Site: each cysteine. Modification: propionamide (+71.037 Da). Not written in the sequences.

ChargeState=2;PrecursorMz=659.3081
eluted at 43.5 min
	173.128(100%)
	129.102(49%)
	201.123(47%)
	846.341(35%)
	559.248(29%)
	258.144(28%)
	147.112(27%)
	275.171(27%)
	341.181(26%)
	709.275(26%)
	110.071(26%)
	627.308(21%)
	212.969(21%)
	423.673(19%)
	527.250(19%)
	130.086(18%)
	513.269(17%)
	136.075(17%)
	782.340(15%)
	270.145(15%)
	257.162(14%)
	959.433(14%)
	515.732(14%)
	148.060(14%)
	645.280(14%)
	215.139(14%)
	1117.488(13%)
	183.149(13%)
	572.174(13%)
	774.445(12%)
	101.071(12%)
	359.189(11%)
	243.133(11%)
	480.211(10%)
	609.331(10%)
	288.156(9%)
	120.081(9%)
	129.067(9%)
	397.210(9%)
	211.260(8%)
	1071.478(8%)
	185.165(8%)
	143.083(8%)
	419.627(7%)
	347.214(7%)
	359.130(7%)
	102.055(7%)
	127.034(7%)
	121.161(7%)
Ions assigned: y1+ at 147.112 | y2+ at 275.171 | y6+ at 709.275 | y7+ at 846.341 | y7++ at 423.673 | y8+ at 959.433 | y8++ at 480.211 | y9++ at 515.732 | y10+ at 1117.488 | y10++ at 559.248 | b2+ at 201.123 | b3+ at 288.156 | b4+ at 359.189 | b6+ at 609.331 | y1-H2O+ at 129.102 | y1-NH3+ at 130.086 | y2-NH3+ at 258.144 | y6-CH4SO+ at 645.280 | y7-CH4SO+ at 782.340 | y10-CH4SO++ at 527.250 | b3-H2O+ at 270.145 | b4-H2O+ at 341.181 | a2+ at 173.128 | p-CH4SO++ at 627.308 | imm Q at 101.071 | imm H at 110.071
Leading candidate: TVSALHGDM[Oxidation]DQK (confidence 99%)
Modified residues: oxidation on M9
Calculated monoisotopic mass: 1316.6031 Da
Mass error: -1.1 ppm
Bonds covered: 7 of 11
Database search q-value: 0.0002
Protein: Eukaryotic initiation factor 4A-II (EIF4A2, Q3SZ65)
Location: 299-310
Organism: Bos taurus
Measured neutral mass: 1316.602 Da
Peptide ends: one end was not made by the enzyme
Stretches of unproven order: T1-V2, G7-D10

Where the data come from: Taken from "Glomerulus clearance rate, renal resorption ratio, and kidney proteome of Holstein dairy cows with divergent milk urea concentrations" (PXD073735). Origin (species): Bos taurus. Sample details: strain: German Holstein; material: kidney cortex and medulla; medium: total mixed ration, 15% crude protein. The digesting enzyme was trypsin. The instrument used was Q Exactive HF.